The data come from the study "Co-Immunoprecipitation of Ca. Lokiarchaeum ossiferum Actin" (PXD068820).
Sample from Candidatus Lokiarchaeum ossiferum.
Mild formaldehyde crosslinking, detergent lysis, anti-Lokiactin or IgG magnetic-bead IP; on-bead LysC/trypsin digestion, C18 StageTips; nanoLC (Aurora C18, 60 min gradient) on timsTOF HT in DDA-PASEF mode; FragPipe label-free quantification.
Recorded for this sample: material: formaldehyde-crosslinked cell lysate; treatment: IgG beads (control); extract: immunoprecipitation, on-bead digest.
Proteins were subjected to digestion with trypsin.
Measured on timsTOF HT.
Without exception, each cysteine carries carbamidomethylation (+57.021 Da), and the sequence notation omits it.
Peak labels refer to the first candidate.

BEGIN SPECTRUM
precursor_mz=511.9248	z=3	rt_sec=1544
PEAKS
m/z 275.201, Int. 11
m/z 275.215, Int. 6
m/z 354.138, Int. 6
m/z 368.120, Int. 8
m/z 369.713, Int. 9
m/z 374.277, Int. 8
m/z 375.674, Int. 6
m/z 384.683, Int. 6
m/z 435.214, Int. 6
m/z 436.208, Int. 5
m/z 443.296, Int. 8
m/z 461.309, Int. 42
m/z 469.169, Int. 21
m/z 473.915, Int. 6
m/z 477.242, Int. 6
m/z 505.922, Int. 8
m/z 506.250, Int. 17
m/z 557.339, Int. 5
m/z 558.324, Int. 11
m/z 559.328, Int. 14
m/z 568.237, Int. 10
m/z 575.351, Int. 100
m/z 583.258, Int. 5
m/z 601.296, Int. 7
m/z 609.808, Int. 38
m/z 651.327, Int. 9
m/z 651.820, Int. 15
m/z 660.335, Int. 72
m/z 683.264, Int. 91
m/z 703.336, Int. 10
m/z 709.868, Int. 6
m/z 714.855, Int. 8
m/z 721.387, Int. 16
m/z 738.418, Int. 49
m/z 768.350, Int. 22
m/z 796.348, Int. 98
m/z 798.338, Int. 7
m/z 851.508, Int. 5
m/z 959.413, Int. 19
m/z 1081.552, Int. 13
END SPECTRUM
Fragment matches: 374.277 y3 +VKK, 461.309 y4 +S, 575.351 y5 +N, 738.418 y6 +Y, 369.713 y6++, 851.508 y7 +L, 1081.552 y9 +DD, 609.808 y10++ +H, 660.335 y11++ +T, 709.868 y12++ +V, 568.237 b5, 683.264 b6 +D, 796.348 b7 +L, 959.413 b8 +Y, 443.296 y4-H2O, 557.339 y5-H2O, 558.324 y5-NH3, 721.387 y6-NH3, 601.296 y10-NH3++, 651.327 y11-H2O++, 651.820 y11-NH3++, 768.350 a7, 505.922 prec-H2O+++, 506.250 prec-NH3+++, 368.120 HDD internal, 469.169 THDD internal
Peptide matches:
  DVTHDDLYNSVKK (confidence 0.99)
Elemental formula: C66H104N18O24 | Calculated mass: 1532.7471 Da | Error: +3.6 ppm | Intensity explained: 87% | Bonds covered: 10 of 12 | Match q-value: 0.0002 | Protein match: Ketoisovalerate oxidoreductase subunit VorA (NEF87_002289, A0ABY6HU73) | Species: Candidatus Lokiarchaeum | Observed mass: 1532.753 Da | Residues the ladder does not order: V11-K13